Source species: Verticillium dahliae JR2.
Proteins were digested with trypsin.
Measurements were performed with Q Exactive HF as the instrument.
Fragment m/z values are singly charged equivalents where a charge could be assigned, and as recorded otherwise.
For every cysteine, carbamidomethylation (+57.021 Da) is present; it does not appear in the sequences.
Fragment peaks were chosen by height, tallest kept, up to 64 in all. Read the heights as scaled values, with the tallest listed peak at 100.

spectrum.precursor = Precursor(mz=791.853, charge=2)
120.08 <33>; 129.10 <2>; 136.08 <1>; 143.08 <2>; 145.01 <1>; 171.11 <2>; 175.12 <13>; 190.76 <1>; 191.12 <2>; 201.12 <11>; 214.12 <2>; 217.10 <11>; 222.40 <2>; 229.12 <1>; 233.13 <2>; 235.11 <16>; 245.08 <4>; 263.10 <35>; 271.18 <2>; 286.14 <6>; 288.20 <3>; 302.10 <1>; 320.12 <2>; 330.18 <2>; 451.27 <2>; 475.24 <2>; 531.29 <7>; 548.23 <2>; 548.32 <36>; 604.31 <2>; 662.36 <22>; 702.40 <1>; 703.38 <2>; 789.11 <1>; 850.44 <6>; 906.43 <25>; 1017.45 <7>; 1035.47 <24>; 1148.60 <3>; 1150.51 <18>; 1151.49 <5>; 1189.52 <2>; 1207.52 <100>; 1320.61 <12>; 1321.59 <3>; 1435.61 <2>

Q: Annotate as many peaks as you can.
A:
175.12	y1 +R
288.20	y2 +I
451.27	y3 +Y
548.32	y4 +P
662.36	y5 +N
906.43	y7 +DE
1035.47	y8 +E
1150.51	y9 +D
1207.52	y10 +G
1320.61	y11 +I
263.10	b2 +FD
548.23	b5 +IGD
271.18	y2-NH3
531.29	y4-NH3
1189.52	y10-H2O
235.11	a2
171.11	int(IG)
201.12	int(DI-CO)
229.12	int(DI)
245.08	int(DE)
286.14	int(DIG)
302.10	int(GDE)
120.08	imm(F)
136.08	imm(Y)

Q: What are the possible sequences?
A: FDIGDEDENPYIR, probability 99%

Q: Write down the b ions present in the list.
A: b2 and b5.

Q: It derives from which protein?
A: DJ-1/PfpI domain-containing protein (BJF96_g2356, A0AA45APF2), residues 187 to 199; it is shared, with other genes numbering 1.

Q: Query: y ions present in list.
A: y1, y2, y3, y4, y5, y7, y8, y9, y10 and y11.

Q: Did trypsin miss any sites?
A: Missed cleavages: none.